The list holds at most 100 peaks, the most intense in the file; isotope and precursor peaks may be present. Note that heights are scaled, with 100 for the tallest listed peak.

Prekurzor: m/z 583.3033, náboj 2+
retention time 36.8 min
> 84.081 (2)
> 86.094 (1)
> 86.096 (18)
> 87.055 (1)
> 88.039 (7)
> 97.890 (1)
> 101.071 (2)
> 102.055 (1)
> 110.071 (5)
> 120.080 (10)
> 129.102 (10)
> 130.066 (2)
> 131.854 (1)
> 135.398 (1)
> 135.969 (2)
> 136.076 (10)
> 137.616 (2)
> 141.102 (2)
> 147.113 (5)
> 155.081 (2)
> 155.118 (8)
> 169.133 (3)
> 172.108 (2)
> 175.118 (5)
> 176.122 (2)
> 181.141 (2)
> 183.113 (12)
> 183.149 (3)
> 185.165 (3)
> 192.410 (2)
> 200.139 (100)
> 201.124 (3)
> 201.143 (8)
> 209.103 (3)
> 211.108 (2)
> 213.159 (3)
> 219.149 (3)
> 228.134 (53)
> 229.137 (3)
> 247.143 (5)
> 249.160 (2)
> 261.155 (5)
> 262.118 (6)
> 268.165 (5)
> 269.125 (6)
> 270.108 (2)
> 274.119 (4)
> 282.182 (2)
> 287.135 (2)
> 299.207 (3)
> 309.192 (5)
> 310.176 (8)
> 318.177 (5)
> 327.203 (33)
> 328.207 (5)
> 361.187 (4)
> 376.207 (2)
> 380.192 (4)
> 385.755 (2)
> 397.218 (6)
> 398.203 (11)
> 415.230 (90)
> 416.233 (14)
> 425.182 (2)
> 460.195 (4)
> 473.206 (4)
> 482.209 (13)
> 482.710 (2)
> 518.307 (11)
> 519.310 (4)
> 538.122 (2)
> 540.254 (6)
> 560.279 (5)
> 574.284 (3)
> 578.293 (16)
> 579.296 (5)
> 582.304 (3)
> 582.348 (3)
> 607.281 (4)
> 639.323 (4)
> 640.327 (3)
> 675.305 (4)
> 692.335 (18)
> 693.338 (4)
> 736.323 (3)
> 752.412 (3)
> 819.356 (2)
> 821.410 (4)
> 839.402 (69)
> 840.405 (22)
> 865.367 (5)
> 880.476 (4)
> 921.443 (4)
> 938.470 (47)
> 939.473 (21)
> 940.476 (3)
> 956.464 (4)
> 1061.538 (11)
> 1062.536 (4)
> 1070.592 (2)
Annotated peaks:
ion	m/z
Imm-K-NH3	84.081
Imm-L/I	86.096
a1	87.055
Imm-F	120.080
y1-H2O	129.102
Imm-Y	136.076
y1	147.113
internal-PG	155.081
internal-LV-CO	185.165
a2	200.139
a2 13C	201.143
b2-NH3	211.108
internal-LV	213.159
internal-VF-CO	219.149
b2	228.134
b2 13C	229.137
internal-VF	247.143
y2	261.155
internal-FN	262.118
internal-PGN	269.125
a3	299.207
b3-H2O	309.192
b3-NH3	310.176
y3	318.177
b3	327.203
b3 13C	328.207
internal-VFN	361.187
y4-H2O	397.218
y4-NH3	398.203
y4	415.230
y4 13C	416.233
internal-FNY	425.182
y5	578.293
y5 13C	579.296
y6-NH3	675.305
y6	692.335
y6 13C	693.338
y7	839.402
y7 13C	840.405
y8-NH3	921.443
y8	938.470
y8 13C	939.473
y8 13C2	940.476
Leading candidate: NLVFNYPGNK, 99%
Modifications: none
Calculated monoisotopic mass: 1164.5928 Da
Precursor mass error: -0.6 ppm
Bond coverage: 8 of 9

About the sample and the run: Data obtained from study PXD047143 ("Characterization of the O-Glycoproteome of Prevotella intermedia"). The sample originates from Prevotella intermedia ATCC 25611 = DSM 20706. Sample details: strain: ATCC 25611. The digesting enzyme was trypsin. Instrument for these spectra: Orbitrap Fusion Lumos.